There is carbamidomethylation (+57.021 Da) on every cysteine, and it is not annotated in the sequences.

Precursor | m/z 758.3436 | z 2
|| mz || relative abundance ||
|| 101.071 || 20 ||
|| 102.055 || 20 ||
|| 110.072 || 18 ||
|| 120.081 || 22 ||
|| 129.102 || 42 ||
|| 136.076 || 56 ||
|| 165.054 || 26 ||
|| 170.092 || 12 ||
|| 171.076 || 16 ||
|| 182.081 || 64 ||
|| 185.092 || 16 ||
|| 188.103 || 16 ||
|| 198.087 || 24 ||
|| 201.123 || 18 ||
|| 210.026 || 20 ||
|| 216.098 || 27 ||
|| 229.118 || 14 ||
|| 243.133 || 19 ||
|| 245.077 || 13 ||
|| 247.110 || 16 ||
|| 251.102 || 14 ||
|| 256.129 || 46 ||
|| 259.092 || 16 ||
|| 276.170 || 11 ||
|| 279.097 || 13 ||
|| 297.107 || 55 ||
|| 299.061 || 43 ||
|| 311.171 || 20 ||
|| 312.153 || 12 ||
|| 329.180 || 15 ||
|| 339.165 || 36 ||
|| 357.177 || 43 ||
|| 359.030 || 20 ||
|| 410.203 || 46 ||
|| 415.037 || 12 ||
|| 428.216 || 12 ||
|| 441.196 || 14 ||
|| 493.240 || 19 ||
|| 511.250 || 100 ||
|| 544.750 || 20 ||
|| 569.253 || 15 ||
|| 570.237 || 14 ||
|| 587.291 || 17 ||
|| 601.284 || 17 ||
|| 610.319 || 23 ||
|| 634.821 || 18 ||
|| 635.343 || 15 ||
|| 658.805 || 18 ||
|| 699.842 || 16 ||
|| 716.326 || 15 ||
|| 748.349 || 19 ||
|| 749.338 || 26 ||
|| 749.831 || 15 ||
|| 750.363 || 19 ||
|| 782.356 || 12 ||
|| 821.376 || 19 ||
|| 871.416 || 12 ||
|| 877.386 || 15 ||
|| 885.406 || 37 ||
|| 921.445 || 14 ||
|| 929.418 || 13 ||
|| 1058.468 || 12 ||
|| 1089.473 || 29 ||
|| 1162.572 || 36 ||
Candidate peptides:
#1 QSLEEFKEDIDY | 0.99
Modified residues: none
Formula: C67H98N14O26
Monoisotopic mass: 1514.6777 Da
Backbone bonds with an ion: 7 of 11
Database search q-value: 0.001
Source protein: Transcription elongation factor A protein-like 7 (TCEAL7, Q9BRU2)
Organism: Homo sapiens
Observed mass: 1514.673 Da
Order not shown by the fragments: Q1-S2, K7-I10
Peak assignments: 182.08 = y1; 136.08 = immonium Y; 297.11 = y2; 1089.47 = b9-17; 216.10 = b2; 749.34 = precursor-18(2+); 198.09 = b2-18; 120.08 = immonium F; 102.06 = immonium E; 311.17 = b3-18; 544.75 = b9-18(2+); 101.07 = a1; 658.81 = b11-18(2+); 601.28 = b10-18(2+); 188.10 = a2; 716.33 = b6-18; 749.83 = precursor-17(2+); 329.18 = b3; 569.25 = b5-18; 570.24 = b5-17; 441.20 = b4-17; 929.42 = y7; 279.10 = y2-18; 312.15 = b3-17; 782.36 = y6; 1058.47 = y8

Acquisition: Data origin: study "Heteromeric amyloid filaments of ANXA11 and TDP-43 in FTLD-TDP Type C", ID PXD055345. In terms of species, the sample is from Homo sapiens. Proteins were proteolysed with chymotrypsin. Precursors were fragmented using HCD; instrument: Q Exactive Plus.